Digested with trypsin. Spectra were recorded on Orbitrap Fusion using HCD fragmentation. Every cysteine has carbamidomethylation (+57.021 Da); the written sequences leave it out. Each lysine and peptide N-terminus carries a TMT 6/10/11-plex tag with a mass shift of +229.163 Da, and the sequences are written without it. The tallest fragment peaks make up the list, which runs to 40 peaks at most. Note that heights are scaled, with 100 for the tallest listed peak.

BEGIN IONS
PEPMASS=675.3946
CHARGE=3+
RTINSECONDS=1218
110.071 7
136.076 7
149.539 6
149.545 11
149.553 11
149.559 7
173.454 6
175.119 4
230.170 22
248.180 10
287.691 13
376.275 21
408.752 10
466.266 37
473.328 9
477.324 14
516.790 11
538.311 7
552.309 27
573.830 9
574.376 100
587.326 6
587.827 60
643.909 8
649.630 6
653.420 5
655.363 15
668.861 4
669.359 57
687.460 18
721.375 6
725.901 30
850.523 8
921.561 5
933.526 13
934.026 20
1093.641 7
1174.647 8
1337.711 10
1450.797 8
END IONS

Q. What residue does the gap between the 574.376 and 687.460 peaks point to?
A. Taking the difference yields 113.084, in agreement with leucine or isoleucine (L/I), residue mass 113.084.

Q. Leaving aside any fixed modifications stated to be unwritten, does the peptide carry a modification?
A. The answer is no.

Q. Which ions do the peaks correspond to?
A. 376.275 y1 | 477.324 y2 | 574.376 y3 | 287.691 y3(2+) | 687.460 y4 | 850.523 y5 | 921.561 y6 | 1093.641 y8 | 408.752 b3(2+) | 466.266 b4(2+) | 516.790 b5(2+) | 552.309 b6(2+) | 1174.647 b7 | 587.827 b7(2+) | 1337.711 b8 | 669.359 b8(2+) | 1450.797 b9 | 725.901 b9(2+) | 136.076 Y immonium | 230.170 intact tag

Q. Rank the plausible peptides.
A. NKDDTAAYLPTK
Certainty: near certain, 99%